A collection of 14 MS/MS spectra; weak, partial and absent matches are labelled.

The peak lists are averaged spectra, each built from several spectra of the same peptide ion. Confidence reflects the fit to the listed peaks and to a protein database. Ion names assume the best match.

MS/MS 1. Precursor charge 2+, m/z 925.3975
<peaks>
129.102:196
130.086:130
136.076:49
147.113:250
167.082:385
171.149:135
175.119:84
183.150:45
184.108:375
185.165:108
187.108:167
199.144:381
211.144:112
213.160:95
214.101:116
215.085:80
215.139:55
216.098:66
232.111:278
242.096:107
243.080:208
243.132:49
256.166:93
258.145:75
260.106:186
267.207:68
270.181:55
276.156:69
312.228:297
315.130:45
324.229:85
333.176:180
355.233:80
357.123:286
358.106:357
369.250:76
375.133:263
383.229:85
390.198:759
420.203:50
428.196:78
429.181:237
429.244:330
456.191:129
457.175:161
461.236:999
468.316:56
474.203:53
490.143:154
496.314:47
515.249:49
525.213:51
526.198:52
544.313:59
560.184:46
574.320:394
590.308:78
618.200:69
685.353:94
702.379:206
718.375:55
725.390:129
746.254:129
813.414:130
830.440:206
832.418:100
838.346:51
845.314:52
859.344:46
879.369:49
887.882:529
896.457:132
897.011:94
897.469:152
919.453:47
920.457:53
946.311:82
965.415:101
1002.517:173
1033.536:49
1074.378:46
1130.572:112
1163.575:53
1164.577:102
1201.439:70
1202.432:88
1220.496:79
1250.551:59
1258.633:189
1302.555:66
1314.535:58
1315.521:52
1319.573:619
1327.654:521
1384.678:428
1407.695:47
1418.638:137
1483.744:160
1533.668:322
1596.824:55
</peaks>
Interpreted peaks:
y1	147.11
y2	276.16
y3	333.18
y4	390.20
y5	461.24
y6	574.32
y7	702.38
y8	830.44
y1-H2O	129.10
y1-NH3	130.09
y2-H2O	258.15
y7-NH3	685.35
y8-NH3	813.41
int(AGGE)	315.13
int(DVC[Carbamidomethyl])	375.13
Match: QM[Oxidation]DVC[Carbamidomethyl]ADVC[Dehydrated]QQIAGGEK
Probability: 0.98
Backbone bonds with an ion: 8 of 16
From protein: Phospho-2-dehydro-3-deoxyheptonate aldolase, Phe-sensitive (aroG, P0AB91)
Taxon: Escherichia coli

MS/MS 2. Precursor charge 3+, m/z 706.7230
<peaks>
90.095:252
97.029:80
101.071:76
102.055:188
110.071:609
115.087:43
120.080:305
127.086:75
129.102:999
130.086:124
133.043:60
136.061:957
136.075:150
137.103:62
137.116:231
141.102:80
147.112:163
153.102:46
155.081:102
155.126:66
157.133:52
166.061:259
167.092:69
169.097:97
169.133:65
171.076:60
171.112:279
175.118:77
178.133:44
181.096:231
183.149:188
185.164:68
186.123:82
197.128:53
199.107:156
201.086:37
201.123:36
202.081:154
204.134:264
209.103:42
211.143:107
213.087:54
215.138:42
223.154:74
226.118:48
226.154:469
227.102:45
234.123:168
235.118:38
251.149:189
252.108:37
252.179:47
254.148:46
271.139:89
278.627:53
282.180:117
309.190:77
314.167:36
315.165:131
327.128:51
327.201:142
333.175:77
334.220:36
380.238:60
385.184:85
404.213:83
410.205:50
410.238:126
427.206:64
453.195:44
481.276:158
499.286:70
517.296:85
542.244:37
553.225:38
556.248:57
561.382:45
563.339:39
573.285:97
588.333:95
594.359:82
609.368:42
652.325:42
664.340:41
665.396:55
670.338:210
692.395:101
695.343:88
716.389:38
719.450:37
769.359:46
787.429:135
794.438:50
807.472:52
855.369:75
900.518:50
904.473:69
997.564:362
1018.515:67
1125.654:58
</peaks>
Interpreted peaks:
y1	147.11
y2	204.13
y3	333.18
y3 2+	167.09
y4	404.21
y5	517.30
y6	588.33
y7	716.39
y8	787.43
y9	900.52
y10	997.56
y10 2+	499.29
y1-H2O	129.10
y1-NH3	130.09
y2-H2O	186.12
y3-H2O	315.17
b5-H2O	556.25
Imm-Q	101.07
Imm-E	102.06
Match: TWTGQGRTPK[Label:13C(6)15N(2)]PIAQALAEGK
Probability: 0.99
Backbone bonds with an ion: 10 of 19
From protein: DNA-binding protein StpA (stpA, P0ACG1)
Taxon: Escherichia coli

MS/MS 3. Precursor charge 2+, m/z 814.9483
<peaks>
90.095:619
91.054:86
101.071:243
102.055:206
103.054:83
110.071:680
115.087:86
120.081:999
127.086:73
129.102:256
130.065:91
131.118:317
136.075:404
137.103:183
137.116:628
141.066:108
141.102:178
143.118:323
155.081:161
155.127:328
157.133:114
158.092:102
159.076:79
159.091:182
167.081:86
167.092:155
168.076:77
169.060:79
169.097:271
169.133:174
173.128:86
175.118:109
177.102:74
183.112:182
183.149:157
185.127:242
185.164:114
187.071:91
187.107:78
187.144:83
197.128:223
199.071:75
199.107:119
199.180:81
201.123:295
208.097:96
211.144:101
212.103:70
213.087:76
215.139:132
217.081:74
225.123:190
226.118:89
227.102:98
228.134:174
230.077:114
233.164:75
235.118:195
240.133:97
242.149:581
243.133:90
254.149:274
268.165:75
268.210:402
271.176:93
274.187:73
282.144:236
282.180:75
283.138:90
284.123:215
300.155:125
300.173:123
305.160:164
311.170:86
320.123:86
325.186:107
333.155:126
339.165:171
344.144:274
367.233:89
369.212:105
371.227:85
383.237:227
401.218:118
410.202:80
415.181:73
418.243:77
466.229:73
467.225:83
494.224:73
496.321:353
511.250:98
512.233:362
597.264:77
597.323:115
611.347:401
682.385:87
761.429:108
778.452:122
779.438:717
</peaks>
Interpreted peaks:
b2	242.15
b7	597.32
b2-NH3	225.12
b3-NH3	282.14
a3	271.18
Imm-Q	101.07
Imm-F	120.08
Match: IQGIGAGFIPAN[Deamidated]LDLK[Deamidated]
Probability: 0.45
Other candidates: IQ[Deamidated]GIGAGFIPANLDLK[Deamidated] [0.10]

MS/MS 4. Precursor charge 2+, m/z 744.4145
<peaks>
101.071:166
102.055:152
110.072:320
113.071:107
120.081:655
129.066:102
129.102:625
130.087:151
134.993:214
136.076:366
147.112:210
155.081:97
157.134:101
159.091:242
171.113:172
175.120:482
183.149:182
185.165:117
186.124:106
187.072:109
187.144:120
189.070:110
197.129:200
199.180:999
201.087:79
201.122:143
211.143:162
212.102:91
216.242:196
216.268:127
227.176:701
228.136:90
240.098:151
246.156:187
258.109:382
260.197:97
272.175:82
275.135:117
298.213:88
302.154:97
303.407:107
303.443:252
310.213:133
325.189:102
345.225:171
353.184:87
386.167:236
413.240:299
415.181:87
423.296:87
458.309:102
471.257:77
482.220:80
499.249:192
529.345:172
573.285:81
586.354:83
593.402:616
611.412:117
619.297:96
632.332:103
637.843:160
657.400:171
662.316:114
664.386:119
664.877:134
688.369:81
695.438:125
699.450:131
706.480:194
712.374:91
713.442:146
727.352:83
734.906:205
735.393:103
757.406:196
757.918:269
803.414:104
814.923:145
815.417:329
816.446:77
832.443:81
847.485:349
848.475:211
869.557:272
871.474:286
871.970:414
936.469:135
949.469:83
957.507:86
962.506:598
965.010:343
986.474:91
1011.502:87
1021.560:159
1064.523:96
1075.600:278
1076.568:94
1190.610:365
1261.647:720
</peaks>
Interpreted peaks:
y1	175.12
y2	246.16
y3	345.23
y4	458.31
y5	529.35
y6	657.40
y7	847.49
y8	962.51
y9	1075.60
y10	1190.61
y11	1261.65
b2	227.18
b3	298.21
b4	413.24
a2	199.18
int(ADID)	415.18
Imm-Q	101.07
Imm-W	159.09
y7 isotope	848.48
Match: LLADIDW[Trp->Kynurenin]QALVAR
Probability: 0.99
Backbone bonds with an ion: 11 of 12
From protein: Murein tetrapeptide carboxypeptidase (ldcA, P76008)
Taxon: Escherichia coli

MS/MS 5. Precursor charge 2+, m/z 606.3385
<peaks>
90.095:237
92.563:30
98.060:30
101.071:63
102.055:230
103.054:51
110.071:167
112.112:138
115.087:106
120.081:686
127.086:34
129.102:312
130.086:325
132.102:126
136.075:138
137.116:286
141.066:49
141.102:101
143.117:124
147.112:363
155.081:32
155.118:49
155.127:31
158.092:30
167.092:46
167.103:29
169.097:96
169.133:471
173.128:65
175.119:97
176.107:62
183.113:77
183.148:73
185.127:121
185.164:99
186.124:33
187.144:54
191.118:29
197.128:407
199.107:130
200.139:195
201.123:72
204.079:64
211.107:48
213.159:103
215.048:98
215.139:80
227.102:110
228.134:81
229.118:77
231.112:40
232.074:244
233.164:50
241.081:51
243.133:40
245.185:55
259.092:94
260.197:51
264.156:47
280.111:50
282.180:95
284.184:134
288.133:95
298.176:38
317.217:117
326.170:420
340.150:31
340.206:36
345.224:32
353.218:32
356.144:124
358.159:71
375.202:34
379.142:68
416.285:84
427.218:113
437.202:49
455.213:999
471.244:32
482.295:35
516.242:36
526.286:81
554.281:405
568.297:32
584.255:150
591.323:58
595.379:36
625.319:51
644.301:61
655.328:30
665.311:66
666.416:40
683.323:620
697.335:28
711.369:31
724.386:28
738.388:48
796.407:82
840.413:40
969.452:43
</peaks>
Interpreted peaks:
y1	155.13
y4	340.21
y5	471.24
y6	568.30
y7	625.32
y8	724.39
b2	228.13
b3	375.20
y1-H2O	137.12
b2-NH3	211.11
a2	200.14
Imm-F	120.08
Match: NIFLVGPMGAGK[Label:13C(6)15N(2)]
Probability: 0.90
Backbone bonds with an ion: 8 of 11
From protein: Shikimate kinase 1 (aroK, P0A6D7)
Taxon: Escherichia coli

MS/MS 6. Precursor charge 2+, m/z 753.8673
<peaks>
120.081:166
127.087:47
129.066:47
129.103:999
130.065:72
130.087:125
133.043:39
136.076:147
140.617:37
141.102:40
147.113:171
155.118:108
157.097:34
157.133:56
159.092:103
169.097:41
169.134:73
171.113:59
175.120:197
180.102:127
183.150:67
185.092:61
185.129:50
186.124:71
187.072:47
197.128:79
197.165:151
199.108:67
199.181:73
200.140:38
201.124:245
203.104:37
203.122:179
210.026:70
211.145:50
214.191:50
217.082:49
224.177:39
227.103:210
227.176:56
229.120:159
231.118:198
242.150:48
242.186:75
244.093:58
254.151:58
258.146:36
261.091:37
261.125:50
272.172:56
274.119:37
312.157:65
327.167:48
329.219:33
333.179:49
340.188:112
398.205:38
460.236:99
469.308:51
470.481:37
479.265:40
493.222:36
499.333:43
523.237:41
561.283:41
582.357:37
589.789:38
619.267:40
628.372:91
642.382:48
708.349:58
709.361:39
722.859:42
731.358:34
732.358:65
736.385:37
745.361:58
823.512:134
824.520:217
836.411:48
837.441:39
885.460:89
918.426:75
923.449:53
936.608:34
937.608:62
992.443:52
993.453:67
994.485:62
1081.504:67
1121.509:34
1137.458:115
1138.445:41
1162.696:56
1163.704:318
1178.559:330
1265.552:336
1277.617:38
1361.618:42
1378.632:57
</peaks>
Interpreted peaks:
y1	147.11
y5	619.27
y6	732.36
y8	992.44
y10	1265.55
y11	1378.63
b2	242.19
b3	329.22
y1-H2O	129.10
y1-NH3	130.09
y11-NH3	1361.62
b2-H2O	224.18
a2	214.19
p-NH3 2+	745.36
Imm-Y	136.08
Imm-W	159.09
Match: KISWMEIYTGEK, carrying a sodium ion in place of a proton (+21.982 Da) at an undetermined site
Probability: 0.99
From protein: Isocitrate dehydrogenase [NADP] (icd, P08200)
Taxon: Escherichia coli

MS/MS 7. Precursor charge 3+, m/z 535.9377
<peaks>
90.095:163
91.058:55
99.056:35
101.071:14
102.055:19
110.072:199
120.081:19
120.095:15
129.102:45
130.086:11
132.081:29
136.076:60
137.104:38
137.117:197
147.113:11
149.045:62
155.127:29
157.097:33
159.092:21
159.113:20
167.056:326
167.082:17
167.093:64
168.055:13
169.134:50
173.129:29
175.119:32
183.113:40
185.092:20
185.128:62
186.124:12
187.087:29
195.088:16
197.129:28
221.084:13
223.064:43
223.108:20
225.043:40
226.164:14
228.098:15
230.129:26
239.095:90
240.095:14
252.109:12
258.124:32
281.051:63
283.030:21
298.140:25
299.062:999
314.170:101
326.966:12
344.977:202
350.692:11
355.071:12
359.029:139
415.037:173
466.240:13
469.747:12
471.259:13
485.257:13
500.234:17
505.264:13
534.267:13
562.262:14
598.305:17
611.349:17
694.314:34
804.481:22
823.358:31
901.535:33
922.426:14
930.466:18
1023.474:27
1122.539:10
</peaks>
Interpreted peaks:
y1	185.13
y2	314.17
y4	500.23
y6	694.31
y7	823.36
y8	922.43
y9	1023.47
y10	1122.54
b2	185.09
b9 2+	485.26
b2-H2O	167.08
a2	157.10
Imm-E	102.06
Imm-H	110.07
Imm-Y	136.08
Match: PSYK[Label:13C(6)15N(2)]VTVEGHADER[Label:13C(6)15N(4)]
Probability: 0.99
Backbone bonds with an ion: 10 of 13
From protein: Peptidoglycan-associated lipoprotein (pal, P0A912)
Taxon: Escherichia coli

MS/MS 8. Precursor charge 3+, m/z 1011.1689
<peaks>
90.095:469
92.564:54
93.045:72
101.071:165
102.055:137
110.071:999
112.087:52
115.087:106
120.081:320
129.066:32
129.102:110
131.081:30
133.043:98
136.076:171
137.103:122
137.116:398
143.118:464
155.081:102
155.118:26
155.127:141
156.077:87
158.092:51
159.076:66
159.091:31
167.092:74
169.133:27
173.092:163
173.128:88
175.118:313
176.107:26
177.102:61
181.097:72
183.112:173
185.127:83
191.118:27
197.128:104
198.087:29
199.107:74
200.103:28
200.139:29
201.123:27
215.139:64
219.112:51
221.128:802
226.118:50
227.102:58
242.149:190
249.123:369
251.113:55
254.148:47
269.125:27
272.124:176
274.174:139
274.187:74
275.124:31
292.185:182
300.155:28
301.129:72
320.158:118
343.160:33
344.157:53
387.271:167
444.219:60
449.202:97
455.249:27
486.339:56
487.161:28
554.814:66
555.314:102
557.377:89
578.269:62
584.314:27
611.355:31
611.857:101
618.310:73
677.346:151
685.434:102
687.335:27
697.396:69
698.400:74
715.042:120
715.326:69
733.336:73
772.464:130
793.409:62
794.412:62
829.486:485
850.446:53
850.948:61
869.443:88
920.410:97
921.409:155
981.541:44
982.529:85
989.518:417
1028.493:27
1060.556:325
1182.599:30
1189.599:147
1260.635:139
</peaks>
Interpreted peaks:
y1	175.12
y2	274.19
y3	387.27
y4	486.34
y5	557.38
y6	685.43
y7	772.46
y8	829.49
y9	989.52
y10	1060.56
y11	1189.60
y12	1260.64
b3	300.16
y1-NH3	158.09
a2	159.08
int(AVA)	242.15
int(AEA)	272.12
int(GSQA)	344.16
Imm-Q	101.07
Imm-E	102.06
Imm-R-NH3	112.09
Imm-F	120.08
Imm-C(cam)	133.04
Imm-Y	136.08
Match: DALPTEEEQFAAYK[Label:13C(6)15N(2)]AVAEAC[Carbamidomethyl]GSQAVIVR
Probability: 0.90
Backbone bonds with an ion: 13 of 27
From protein: Phosphoenolpyruvate-protein phosphotransferase (ptsI, P08839)
Taxon: Escherichia coli

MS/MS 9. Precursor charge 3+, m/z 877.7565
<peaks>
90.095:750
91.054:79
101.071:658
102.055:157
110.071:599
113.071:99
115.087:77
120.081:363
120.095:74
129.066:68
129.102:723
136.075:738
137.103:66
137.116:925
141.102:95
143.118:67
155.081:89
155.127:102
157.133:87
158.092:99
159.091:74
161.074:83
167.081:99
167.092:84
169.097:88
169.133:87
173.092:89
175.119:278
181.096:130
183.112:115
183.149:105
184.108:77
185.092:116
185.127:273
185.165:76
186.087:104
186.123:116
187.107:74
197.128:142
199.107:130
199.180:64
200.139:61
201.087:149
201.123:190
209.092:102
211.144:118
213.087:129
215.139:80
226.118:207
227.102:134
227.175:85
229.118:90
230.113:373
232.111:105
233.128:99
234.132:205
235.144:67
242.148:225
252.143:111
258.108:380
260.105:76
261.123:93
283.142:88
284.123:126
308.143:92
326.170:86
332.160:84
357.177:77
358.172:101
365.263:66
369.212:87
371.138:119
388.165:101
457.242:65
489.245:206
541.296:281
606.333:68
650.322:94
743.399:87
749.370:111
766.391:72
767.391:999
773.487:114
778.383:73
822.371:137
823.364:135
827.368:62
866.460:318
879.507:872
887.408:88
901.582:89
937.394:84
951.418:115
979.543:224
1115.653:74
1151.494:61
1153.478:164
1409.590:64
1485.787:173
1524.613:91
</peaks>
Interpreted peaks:
y1	185.13
y2	242.15
y5	541.30
y7	767.39
y8	866.46
y9	979.54
b7	823.36
b8	951.42
b10	1153.48
b13	1409.59
b14	1524.61
int(AAD)	258.11
int(PEG)	284.12
int(VPE)	326.17
int(GIEG)	357.18
Imm-Q	101.07
Imm-E	102.06
Imm-F	120.08
Imm-Y	136.08
Match: GSSDR[Label:13C(6)15N(4)]YFQSDNAADKLVPEGIEGR[Label:13C(6)15N(4)]
Probability: 0.90
Backbone bonds with an ion: 11 of 23
From protein: Inosine-5'-monophosphate dehydrogenase (guaB, P0ADG7)
Taxon: Escherichia coli

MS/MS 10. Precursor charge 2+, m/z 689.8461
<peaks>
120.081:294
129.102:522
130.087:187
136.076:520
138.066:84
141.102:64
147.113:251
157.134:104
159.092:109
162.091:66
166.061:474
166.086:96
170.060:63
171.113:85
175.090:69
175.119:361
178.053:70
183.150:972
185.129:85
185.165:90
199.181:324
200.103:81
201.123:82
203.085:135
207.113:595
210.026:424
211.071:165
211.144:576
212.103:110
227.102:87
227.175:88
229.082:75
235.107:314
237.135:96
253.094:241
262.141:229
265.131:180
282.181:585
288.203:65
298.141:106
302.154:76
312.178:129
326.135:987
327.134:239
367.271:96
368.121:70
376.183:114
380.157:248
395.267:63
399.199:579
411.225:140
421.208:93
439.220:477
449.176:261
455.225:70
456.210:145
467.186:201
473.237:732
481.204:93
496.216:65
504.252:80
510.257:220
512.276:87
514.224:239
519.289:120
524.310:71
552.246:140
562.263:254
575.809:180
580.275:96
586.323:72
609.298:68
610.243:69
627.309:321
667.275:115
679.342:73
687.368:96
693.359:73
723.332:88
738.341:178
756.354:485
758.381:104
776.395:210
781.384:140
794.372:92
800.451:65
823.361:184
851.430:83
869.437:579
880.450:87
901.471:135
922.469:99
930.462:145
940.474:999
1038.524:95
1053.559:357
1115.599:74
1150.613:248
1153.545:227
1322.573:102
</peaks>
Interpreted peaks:
y1	147.11
y2	262.14
y3	399.20
y4	514.22
y5	627.31
y6	756.35
y7	869.44
y8	940.47
y9	1053.56
y10	1150.61
y10 2+	575.81
b2	229.08
b3	326.14
b4	439.22
b5	510.26
y1-H2O	129.10
y1-NH3	130.09
y4-H2O	496.22
y5-H2O	609.30
y6-H2O	738.34
y7-H2O	851.43
y8-H2O	922.47
b2-H2O	211.07
b4-H2O	421.21
a3	298.14
a4	411.23
int(APL)	282.18
int(DHD)	368.12
int(PLAI)	395.27
int(LDHD)	481.20
int(PLAIE)	524.31
b3 isotope	327.13
Match: [Formyl]-EAPLAIELDHDK
Probability: 0.99
Backbone bonds with an ion: 10 of 11
From protein: Large ribosomal subunit protein bL25 (rplY, P68919)
Taxon: Escherichia coli

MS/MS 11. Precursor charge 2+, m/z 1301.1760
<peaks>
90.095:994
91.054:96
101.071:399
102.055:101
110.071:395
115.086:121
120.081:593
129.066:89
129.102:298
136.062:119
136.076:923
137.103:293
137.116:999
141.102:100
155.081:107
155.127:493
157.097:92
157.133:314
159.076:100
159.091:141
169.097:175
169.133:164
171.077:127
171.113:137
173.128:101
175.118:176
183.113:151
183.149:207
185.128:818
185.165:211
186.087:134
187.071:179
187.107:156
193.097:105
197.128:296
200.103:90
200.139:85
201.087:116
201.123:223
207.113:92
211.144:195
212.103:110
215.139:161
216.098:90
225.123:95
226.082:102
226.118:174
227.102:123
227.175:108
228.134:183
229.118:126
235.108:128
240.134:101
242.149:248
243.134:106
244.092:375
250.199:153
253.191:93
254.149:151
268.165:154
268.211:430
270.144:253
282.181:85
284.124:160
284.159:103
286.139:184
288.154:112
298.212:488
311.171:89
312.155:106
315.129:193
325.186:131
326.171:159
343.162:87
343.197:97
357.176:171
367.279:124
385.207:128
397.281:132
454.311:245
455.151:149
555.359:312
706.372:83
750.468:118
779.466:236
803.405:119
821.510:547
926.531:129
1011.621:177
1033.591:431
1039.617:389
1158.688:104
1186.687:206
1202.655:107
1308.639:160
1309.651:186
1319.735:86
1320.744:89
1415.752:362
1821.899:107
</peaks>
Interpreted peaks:
b2	185.13
b3	298.21
b4	397.28
b9-H2O	1011.62
b10-H2O	1158.69
a2	157.13
Imm-Q	101.07
Imm-F	120.08
Imm-Y	136.08
Match: ALIVTDRFLFN[Deamidated]N[Deamidated]GYADQITSVLK[Deamidated]
Probability: 0.30
Other candidates: ALIVTDRFLFNN[Deamidated]GYADQ[Deamidated]ITSVLK[Deamidated] [0.20]

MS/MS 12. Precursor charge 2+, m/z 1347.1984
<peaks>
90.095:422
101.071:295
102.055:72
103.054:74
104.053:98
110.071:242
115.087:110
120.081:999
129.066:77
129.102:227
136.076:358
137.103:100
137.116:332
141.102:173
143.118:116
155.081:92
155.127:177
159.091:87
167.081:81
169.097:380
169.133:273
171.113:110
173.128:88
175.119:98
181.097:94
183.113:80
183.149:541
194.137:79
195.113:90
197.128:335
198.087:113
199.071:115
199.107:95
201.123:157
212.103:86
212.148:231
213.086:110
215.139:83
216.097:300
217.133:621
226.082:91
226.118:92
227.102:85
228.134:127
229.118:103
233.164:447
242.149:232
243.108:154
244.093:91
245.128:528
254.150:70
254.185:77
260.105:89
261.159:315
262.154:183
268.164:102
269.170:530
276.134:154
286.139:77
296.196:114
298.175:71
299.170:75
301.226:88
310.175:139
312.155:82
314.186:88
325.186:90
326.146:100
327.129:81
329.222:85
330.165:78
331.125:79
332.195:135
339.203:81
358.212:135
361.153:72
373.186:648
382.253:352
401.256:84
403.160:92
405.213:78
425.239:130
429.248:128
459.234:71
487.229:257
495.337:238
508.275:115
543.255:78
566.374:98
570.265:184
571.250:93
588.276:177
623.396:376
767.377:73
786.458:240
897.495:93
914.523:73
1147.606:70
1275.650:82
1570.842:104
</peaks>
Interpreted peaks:
b2	261.16
b3	332.20
b4	429.25
b7	786.46
b8	914.52
b3-H2O	314.19
b8-NH3	897.50
a2	233.16
a4	401.26
Imm-Q	101.07
Imm-E	102.06
Imm-M	104.05
Imm-F	120.08
Imm-Y	136.08
Match: FIAPLPFQNTPVVETMQ[Deamidated]YGALLGGK[Deamidated]
Probability: 0.30
Other candidates: FIAPLPFQN[Deamidated]TPVVETMQYGALLGGK[Deamidated] [0.20]; FIAPLPFQ[Deamidated]NTPVVETMQYGALLGGK[Deamidated] [0.10]

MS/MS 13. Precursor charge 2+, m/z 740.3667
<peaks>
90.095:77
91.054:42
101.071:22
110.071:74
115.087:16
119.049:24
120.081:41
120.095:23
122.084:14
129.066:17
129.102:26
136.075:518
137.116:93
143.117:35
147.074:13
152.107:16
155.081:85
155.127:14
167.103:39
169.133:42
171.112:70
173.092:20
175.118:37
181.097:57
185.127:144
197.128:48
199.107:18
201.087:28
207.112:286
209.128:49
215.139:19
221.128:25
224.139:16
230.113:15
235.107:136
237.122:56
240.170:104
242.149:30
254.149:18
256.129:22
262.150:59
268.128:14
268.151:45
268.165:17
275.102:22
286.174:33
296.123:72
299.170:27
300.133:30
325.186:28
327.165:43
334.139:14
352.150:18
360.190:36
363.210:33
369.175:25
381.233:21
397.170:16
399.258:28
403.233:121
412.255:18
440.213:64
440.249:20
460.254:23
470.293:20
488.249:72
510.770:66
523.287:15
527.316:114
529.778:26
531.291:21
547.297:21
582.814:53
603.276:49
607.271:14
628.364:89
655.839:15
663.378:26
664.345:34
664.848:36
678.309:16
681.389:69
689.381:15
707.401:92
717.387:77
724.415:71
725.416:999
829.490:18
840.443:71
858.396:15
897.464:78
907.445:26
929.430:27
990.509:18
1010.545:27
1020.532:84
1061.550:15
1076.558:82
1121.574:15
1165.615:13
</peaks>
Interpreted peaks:
b2	235.11
a2	207.11
Imm-Y	136.08
Match: YAM[Carbamidomethyl]IGDPTGALTR[Carbamidomethyl]
Probability: 0.40
Other candidates: YAMIGD[Carbamidomethyl]PTGALTR[Carbamidomethyl] [0.15]

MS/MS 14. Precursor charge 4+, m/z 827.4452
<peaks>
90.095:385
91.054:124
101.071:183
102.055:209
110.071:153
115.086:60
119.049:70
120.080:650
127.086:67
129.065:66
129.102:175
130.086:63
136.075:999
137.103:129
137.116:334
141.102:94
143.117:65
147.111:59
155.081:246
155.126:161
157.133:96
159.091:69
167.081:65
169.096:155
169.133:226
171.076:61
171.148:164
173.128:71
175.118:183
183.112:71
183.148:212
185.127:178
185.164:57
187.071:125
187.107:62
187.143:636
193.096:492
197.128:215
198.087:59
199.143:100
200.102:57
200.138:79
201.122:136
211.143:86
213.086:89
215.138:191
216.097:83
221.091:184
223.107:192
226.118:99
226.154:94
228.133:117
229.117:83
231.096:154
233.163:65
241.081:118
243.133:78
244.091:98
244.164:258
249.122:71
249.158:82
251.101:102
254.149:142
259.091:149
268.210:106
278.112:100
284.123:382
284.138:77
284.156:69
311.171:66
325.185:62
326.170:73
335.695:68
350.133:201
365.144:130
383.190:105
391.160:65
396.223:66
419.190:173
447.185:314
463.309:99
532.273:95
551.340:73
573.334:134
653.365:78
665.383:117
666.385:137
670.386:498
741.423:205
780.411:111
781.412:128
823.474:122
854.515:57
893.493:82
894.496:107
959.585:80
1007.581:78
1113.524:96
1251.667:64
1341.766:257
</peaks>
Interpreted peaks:
y1	155.13
y2	268.21
y5	653.37
y7	823.47
y8	959.59
y12	1341.77
b2	221.09
b3	350.13
y1-H2O	137.12
y16-H2O 2+	893.49
a2	193.10
int(PGE)	284.12
int(PAVD)	383.19
int(PGEY)	447.19
Imm-Q	101.07
Imm-E	102.06
Imm-F	120.08
Imm-Y	136.08
Match: GYEFINDIKGGVIPGEYIPAVDK[Label:13C(6)15N(2)]GIQEQLK[Label:13C(6)15N(2)]
Probability: 0.90
Backbone bonds with an ion: 8 of 29
From protein: Elongation factor G (fusA, P0A6M8)
Taxon: Escherichia coli

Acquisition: Source organism: Escherichia coli. The fragments were produced by HCD.